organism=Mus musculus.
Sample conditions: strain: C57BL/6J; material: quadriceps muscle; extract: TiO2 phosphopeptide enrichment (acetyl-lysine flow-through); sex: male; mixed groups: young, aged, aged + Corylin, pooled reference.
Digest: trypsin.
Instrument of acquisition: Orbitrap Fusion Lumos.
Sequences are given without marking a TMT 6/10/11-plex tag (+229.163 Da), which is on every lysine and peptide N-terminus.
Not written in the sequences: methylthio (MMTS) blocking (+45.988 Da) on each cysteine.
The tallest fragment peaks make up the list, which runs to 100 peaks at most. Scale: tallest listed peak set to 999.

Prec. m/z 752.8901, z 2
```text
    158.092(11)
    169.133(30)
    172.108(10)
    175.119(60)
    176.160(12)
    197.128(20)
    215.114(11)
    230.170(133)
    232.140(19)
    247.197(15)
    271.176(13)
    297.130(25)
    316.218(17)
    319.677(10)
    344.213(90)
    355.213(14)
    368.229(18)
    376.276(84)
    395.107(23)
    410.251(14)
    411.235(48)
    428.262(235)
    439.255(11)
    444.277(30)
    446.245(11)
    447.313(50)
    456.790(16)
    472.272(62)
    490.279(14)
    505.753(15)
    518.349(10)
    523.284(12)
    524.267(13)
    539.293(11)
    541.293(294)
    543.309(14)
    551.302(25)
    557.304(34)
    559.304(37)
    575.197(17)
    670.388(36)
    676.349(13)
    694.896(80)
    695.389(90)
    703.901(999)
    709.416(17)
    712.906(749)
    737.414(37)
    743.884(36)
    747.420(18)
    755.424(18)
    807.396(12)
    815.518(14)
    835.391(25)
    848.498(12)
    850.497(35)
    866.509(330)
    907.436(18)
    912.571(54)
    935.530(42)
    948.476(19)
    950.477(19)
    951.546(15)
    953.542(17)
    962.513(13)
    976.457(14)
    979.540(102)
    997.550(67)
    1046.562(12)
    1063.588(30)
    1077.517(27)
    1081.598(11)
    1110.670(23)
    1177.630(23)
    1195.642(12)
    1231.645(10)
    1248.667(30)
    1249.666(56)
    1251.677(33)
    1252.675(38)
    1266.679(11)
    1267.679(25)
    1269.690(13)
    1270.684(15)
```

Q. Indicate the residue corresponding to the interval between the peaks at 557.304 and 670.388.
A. Between the peaks lies a gap of 113.084, matching leucine or isoleucine (L/I), for which the residue mass is 113.084.

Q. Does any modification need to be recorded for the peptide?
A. Yes. Modification list: phosphorylation on S3.

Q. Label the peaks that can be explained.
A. y1+ +R = 175.119, y2+ +G = 232.140, y4+ +PV = 428.262, y5+ +E = 557.304, y6+ +L = 670.388, y8+ +PV = 866.509, b1+ +N = 344.213, b2+ +Q = 472.272, b5+ +S[Phospho]PV = 835.391, b6+ +L = 948.476, b7+ +E = 1077.517, y1-NH3+ = 158.092, y2-NH3+ = 215.114, y4-H2O+ = 410.251, y4-NH3+ = 411.235, y5-H2O+ = 539.293, y8-H2O+ = 848.498, y9-H3PO4+ = 935.530, y10-H3PO4+ = 1063.588, b3-H3PO4+ = 541.293, b5-H3PO4+ = 737.414, b6-H3PO4+ = 850.497, b7-H3PO4+ = 979.540, a1+ = 316.218, a2+ = 444.277, a5+ = 807.396, parent-H3PO4++ = 703.901, parent-H2O++ = 743.884, int PV-CO = 169.133, int PV = 197.128, int PVLE = 439.255, tag ion = 230.170

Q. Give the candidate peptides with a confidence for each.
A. NQS[Phospho]PVLEPVGR
Confidence: very strong

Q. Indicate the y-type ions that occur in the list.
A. y1, y2, y4, y5, y6 and y8.